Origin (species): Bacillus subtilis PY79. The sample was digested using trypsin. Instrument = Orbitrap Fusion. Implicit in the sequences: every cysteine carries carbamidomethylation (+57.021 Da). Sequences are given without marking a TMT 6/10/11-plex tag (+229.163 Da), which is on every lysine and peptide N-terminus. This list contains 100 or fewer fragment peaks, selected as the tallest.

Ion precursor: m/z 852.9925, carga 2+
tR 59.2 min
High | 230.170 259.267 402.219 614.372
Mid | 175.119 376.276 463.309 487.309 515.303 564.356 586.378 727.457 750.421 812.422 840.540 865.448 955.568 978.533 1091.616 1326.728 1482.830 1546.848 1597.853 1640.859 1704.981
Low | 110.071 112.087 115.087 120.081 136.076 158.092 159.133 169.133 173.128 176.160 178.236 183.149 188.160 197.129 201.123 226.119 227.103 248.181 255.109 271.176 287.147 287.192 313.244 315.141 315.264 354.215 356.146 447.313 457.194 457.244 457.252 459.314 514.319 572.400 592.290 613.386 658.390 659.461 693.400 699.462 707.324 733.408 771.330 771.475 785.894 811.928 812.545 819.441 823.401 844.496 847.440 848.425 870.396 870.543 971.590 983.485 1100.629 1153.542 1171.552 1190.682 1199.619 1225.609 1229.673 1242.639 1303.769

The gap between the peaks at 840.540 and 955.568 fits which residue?
Gap 115.028: asparagine (N) with deamidation, residue mass 115.027.

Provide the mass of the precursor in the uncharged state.
1703.970 Da [(m/z − 1.00728) × 2].

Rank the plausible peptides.
1. GDIVIIN[+0.9840]GETSK: 99%

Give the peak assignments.
  376.276 y1
  463.309 y2
  564.356 y3
  693.400 y4
  750.421 y5
  865.448 y6
  978.533 y7
  1091.616 y8
  1190.682 y9
  1303.769 y10
  287.192 b1
  402.219 b2
  515.303 b3
  614.372 b4
  727.457 b5
  840.540 b6
  955.568 b7
  847.440 y6-H2O
  848.425 y6-NH3
  487.309 a3
  586.378 a4
  699.462 a5
  812.545 a6
  1704.981 p
  230.170 tag ion

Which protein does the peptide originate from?
Signal peptidase I T (sipT, P71013), residues 77 to 88.

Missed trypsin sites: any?
No.